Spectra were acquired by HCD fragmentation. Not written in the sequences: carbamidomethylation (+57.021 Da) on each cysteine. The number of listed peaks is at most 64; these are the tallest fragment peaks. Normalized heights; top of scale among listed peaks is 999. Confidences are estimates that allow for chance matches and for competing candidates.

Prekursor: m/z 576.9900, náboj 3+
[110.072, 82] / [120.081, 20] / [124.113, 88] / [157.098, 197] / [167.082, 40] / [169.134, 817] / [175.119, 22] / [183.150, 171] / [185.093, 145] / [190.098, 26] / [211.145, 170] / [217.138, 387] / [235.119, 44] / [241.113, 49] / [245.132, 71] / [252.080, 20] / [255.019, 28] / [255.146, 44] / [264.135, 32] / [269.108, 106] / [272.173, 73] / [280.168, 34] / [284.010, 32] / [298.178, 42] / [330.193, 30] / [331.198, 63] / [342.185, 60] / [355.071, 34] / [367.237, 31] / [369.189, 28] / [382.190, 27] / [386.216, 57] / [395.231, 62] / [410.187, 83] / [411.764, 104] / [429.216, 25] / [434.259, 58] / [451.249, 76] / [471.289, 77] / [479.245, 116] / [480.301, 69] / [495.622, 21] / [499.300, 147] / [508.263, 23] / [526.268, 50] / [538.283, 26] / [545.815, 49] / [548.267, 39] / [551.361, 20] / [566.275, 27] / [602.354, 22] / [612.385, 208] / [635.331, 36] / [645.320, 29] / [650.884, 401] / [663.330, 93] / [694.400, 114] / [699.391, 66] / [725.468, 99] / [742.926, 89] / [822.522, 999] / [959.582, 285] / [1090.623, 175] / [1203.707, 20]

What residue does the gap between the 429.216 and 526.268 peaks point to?
The gap is 97.052, which matches proline (P), residue mass 97.053.

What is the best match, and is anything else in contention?
#1 LMPSPIMHPLILNPR (0.90)

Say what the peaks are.
| m/z | ion |
|---|---|
| 175.119 | y1 |
| 272.173 | y2 |
| 386.216 | y3 |
| 499.300 | y4 |
| 612.385 | y5 |
| 725.468 | y6 |
| 822.522 | y7 |
| 411.764 | y7++ |
| 959.582 | y8 |
| 1090.623 | y9 |
| 545.815 | y9++ |
| 1203.707 | y10 |
| 602.354 | y10++ |
| 650.884 | y11++ |
| 694.400 | y12++ |
| 742.926 | y13++ |
| 495.622 | y13+++ |
| 245.132 | b2 |
| 342.185 | b3 |
| 429.216 | b4 |
| 526.268 | b5 |
| 255.146 | y2-NH3 |
| 369.189 | y3-NH3 |
| 508.263 | b5-H2O |
| 217.138 | a2 |
| 157.098 | internal PS-CO |
| 167.082 | internal PS-H2O |
| 183.150 | internal PI-CO |
| 185.093 | internal PS |
| 211.145 | internal PI |
| 235.119 | internal HP |
| 241.113 | internal MH-CO |
| 269.108 | internal MH |
| 280.168 | internal SPI-H2O |
| 298.178 | internal SPI |
| 382.190 | internal IMH |
| 395.231 | internal PSPI |
| 479.245 | internal PIMH |
| 551.361 | internal PLILN |
| 663.330 | internal PSPIMH |
| 110.072 | H immonium |